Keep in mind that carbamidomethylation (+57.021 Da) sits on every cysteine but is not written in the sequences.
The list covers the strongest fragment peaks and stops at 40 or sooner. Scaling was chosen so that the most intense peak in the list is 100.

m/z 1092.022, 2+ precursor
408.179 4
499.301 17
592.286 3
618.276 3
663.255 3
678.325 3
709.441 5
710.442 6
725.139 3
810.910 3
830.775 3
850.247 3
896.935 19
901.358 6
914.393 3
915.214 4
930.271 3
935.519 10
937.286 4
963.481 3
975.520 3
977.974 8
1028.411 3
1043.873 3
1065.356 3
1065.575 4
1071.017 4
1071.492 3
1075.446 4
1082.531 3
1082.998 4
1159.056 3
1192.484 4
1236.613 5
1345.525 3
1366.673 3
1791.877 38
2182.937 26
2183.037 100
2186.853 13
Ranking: {"DLYPESLEGDEPEPLPQVR": "90%"}
Modified residues: none | Formula: C96H147N23O35 | Intensity explained: 54% | Species: Escherichia coli | Observed mass: 2182.029 Da | Specificity: one end was not made by the enzyme
Annotation:
499.301,y4
618.276,b5
709.441,y6
935.519,y8
977.974,y17^2
1236.613,y11
1791.877,y16
2183.037,precursor

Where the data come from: Species in the dataset: Saccharomyces cerevisiae and Escherichia coli str. K-12 substr. W3110. Experimental condition: extract: newly synthesised protein eluate (amino acid-blocked streptavidin beads). Enzyme: trypsin. The mass spectrometer used for acquisition was Bruker Daltonics timsTOF series.